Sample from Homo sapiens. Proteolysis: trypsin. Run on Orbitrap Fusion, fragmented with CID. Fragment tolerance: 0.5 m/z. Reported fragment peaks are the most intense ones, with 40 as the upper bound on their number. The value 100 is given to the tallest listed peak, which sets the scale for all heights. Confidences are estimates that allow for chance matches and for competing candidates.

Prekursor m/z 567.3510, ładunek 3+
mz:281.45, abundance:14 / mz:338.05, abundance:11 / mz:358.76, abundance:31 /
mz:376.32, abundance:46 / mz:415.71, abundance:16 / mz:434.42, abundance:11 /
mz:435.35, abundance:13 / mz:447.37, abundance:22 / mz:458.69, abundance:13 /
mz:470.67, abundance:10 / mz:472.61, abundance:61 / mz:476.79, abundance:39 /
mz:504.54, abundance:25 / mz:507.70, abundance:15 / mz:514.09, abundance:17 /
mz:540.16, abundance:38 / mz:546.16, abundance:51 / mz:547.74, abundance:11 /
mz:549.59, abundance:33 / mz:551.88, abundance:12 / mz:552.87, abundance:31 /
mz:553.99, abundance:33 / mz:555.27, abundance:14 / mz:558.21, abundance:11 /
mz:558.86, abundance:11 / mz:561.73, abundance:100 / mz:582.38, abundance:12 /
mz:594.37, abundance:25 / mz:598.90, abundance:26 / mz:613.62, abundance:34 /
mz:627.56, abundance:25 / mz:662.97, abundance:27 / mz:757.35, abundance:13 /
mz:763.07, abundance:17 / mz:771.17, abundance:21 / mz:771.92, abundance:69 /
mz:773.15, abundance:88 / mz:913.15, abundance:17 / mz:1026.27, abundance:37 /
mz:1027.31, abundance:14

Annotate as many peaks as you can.
561.73 = parent-H2O+++; 472.61 = b4++; 376.32 = y1; 553.99 = b5++; 358.76 = b2++; 662.97 = b7++; 594.37 = y3; 627.56 = b6++; 447.37 = y2; 415.71 = b3++; 757.35 = y4

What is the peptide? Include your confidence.
(tmt)-K(tmt)ELNYFAK(tmt) (fairly high, 90%) / (tmt)-HLNYLRNLAK(tmt) (very low, 10%)
The fragments do not clearly separate these candidates.

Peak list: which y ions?
y1, y2, y3 and y4.

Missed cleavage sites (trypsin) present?
1, on the C-terminal side of K1.

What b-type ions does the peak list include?
b2, b3, b4, b5, b6 and b7.